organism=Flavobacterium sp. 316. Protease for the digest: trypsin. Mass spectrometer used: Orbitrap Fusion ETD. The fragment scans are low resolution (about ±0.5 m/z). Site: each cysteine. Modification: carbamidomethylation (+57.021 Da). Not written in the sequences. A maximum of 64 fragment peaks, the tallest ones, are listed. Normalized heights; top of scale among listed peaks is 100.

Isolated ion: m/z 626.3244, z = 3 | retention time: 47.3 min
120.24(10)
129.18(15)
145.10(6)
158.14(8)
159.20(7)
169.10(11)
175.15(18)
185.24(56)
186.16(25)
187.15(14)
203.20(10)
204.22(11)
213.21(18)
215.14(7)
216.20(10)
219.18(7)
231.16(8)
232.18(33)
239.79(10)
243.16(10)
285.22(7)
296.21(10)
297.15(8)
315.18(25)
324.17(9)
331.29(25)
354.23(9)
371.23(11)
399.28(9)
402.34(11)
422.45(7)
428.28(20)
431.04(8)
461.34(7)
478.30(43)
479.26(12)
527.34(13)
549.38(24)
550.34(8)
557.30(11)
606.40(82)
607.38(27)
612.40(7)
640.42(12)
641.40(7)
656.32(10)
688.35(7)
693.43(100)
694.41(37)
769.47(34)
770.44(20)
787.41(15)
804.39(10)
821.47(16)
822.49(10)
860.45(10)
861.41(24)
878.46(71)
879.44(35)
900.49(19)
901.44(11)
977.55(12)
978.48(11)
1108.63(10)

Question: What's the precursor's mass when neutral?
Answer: 1875.951 Da, obtained as 3 × (m/z − 1.00728).

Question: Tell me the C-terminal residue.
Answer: R (arginine).

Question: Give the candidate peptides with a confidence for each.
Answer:
1) VIGEQLEMVGQSGAFVGR (confidence 99%)

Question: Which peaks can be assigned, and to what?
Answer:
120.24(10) imm. F
129.18(15) ?
145.10(6) ?
158.14(8) y1-NH3
159.20(7) ?
169.10(11) ?
175.15(18) y1
185.24(56) a2
186.16(25) ?
187.15(14) ?
203.20(10) ?
204.22(11) ?
213.21(18) b2
215.14(7) y2-NH3
216.20(10) ?
219.18(7) ?
231.16(8) ?
232.18(33) y2
239.79(10) y4++
243.16(10) ?
285.22(7) ?
296.21(10) ?
297.15(8) ?
315.18(25) ?
324.17(9) ?
331.29(25) y3
354.23(9) ?
371.23(11) a4
399.28(9) b4
402.34(11) ?
422.45(7) ?
428.28(20) ?
431.04(8) ?
461.34(7) y4-NH3
478.30(43) y4
479.26(12) y4 13C
527.34(13) b5
549.38(24) y5
550.34(8) y5 13C
557.30(11) ?
606.40(82) y6
607.38(27) y6 13C
612.40(7) a6
640.42(12) b6
641.40(7) ?
656.32(10) ?
688.35(7) ?
693.43(100) y7
694.41(37) y7 13C
769.47(34) b7
770.44(20) b7 13C
787.41(15) ?
804.39(10) y15++
821.47(16) y8
822.49(10) y8 13C
860.45(10) y9-H2O
861.41(24) ?
878.46(71) y9
879.44(35) y9 13C
900.49(19) b8
901.44(11) b8 13C
977.55(12) y10
978.48(11) ?
1108.63(10) y11

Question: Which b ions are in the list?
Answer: b2, b4, b5, b6, b7 and b8.